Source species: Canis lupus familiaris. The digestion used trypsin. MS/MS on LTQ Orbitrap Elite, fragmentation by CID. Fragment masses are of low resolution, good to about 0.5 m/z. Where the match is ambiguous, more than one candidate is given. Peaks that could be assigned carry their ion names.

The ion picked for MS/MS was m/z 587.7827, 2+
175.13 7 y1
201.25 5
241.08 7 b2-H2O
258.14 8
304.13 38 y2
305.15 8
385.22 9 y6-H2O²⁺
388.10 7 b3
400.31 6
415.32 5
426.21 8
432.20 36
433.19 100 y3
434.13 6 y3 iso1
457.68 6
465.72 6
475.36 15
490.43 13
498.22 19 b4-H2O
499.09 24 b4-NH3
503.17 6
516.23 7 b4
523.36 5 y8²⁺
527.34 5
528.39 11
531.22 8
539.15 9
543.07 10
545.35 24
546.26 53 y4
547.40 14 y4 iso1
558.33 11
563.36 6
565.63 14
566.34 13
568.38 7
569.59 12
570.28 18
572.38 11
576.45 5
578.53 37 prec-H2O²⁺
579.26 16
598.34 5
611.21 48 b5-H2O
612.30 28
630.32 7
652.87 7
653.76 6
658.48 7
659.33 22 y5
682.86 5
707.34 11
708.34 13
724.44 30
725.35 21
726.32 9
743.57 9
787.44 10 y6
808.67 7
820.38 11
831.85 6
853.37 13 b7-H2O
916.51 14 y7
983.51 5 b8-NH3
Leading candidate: EEEQLLQ[Deamidated]ER (0.90)
Mods: deamidation on Q7
Theoretical neutral mass: 1173.5513 Da
Precursor mass error: -0.4 ppm
Explained intensity: 48%
Bonds covered: 8 of 8